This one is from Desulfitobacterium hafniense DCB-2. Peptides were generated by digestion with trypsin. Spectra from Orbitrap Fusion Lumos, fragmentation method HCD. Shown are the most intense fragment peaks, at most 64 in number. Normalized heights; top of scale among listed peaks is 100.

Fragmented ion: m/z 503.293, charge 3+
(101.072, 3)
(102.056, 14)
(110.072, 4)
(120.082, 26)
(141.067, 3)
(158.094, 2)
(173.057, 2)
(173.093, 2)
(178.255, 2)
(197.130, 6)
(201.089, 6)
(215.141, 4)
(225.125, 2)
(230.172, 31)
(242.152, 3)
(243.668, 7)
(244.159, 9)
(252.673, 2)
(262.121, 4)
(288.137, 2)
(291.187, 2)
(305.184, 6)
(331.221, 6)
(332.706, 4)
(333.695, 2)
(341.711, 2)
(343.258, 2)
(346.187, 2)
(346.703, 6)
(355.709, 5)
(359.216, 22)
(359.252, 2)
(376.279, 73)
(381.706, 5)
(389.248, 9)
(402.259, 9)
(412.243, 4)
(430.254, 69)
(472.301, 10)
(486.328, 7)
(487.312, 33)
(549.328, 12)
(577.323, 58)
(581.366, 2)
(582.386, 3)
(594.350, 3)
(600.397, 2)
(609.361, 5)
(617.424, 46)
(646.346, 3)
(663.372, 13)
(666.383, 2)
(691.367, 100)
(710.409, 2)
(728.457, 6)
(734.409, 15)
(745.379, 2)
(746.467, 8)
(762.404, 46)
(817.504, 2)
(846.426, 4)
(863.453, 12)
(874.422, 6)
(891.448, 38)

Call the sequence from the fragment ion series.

The precursor ion (m/z 503.293, charge 3+) has a neutral mass of 1506.857 Da.

With water plus a proton (19.018) as the starting point, the y ladder from the C-terminus reads:
y1 376.279: +357.261 = K(+229.16)
y3 617.424: +241.145 = maybe L/I + Q; order not shown
y4 746.467: +129.043 = E
y5 817.504: +71.037 = A
Remaining mass between the last y ion and MH+: 690.36 = an unassigned stretch

From a start of one proton (1.007), the b ions read from the N-terminal end:
b1 359.216: +358.209 = E with the terminal +229.16
b2 430.254: +71.038 = A
b3 577.323: +147.069 = F
b4 691.367: +114.044 = N
b5 762.404: +71.037 = A
b6 891.448: +129.044 = E
The gap from the last b ion to the whole peptide (MH+, less water) is 598.41, which corresponds to an unassigned stretch

Result: (tmt)-EAFNAE{241.145}K(tmt), incomplete where a mass is shown.

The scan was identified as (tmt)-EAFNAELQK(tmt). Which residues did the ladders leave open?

241.145 = LQ (calculated 241.143)
Peptide mass: 1506.845 Da (calculated).

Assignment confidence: 99%
Annotated peaks: Imm-Q at 101.07 | Imm-E at 102.06 | Imm-F at 120.08 | int AE-CO at 173.09 | int AE at 201.09 | intact tag at 230.17 | int LQ at 242.15 | y2-NH3^2 at 244.16 | y2^2 at 252.67 | int FN at 262.12 | a1 at 331.22 | b1 at 359.22 | y1-NH3 at 359.25 | y1 at 376.28 | a2 at 402.26 | b2-H2O at 412.24 | b2 at 430.25 | y2-H2O at 486.33 | y2-NH3 at 487.31 | a3 at 549.33 | b3 at 577.32 | y3-NH3 at 600.40 | y3 at 617.42 | a4 at 663.37 | b4 at 691.37 | y4-H2O at 728.46 | a5 at 734.41 | b5-NH3 at 745.38 | y4 at 746.47 | b5 at 762.40 | y5 at 817.50 | a6 at 863.45 | b6-NH3 at 874.42 | b6 at 891.45